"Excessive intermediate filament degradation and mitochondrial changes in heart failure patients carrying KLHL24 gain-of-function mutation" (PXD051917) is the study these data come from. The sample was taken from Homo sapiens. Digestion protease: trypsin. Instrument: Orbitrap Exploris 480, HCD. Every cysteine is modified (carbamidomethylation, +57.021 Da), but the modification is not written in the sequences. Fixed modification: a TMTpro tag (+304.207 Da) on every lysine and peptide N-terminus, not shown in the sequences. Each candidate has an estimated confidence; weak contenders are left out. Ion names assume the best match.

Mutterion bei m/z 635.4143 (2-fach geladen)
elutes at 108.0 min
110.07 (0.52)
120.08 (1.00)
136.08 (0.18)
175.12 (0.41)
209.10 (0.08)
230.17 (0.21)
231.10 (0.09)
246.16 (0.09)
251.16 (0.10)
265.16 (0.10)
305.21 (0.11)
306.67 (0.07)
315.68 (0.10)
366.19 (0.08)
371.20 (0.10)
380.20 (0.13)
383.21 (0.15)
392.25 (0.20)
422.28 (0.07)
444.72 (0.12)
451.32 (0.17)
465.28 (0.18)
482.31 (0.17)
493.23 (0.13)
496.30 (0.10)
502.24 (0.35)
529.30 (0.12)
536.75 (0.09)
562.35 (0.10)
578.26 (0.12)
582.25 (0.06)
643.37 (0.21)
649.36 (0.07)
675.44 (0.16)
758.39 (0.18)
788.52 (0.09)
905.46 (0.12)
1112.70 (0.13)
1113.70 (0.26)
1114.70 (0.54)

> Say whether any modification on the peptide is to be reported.
No reportable modification.

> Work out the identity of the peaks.
y1 (175.12); y4 (482.31); b1 (392.25); b3 (562.35); b4 (675.44); b5 (788.52); y4-NH3 (465.28); whole tag (305.21)

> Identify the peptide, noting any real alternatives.
SLGILPPLR - 0.99

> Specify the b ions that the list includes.
b1, b3, b4 and b5.

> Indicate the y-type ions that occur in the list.
y1 and y4.